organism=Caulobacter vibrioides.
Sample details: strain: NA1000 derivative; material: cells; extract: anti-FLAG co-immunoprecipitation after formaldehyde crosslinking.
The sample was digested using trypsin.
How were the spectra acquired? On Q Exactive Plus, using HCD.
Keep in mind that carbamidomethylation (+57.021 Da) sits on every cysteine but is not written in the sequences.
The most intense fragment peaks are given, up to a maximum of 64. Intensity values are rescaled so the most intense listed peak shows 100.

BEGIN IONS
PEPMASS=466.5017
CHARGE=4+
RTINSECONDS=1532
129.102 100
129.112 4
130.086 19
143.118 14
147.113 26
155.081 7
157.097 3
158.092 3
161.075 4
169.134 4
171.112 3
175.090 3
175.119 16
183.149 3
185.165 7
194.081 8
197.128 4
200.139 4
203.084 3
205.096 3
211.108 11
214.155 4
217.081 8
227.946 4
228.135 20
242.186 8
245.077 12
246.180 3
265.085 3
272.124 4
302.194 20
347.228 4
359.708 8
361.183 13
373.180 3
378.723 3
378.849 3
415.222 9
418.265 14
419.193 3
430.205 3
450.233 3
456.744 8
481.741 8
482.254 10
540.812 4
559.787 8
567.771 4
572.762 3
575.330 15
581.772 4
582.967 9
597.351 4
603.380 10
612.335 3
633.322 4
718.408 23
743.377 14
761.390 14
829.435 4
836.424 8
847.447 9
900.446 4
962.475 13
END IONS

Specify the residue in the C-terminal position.
Lysine (K).

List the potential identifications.
VQLKEFGVDEN(deam)GKATVK (99%)

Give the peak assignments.
- y1-H2O, 129.102
- y1-NH3, 130.086
- y1, 147.113
- a2, 200.139
- b2-NH3, 211.108
- b2, 228.135
- y2, 246.180
- internal GVD, 272.124
- y6^2+, 302.194
- y3, 347.228
- y7^2+, 359.708
- y8-H2O^2+, 415.222
- y4, 418.265
- internal FGVD, 419.193
- y9^2+, 481.741
- y11^2+, 559.787
- y6, 603.380
- y12^2+, 633.322
- y7, 718.408
- y8-H2O, 829.435
- y8, 847.447
- y9, 962.475

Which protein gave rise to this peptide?
30S ribosomal protein S1 (CCNA_03702, A0A0H3CCW5), residues 57 to 73.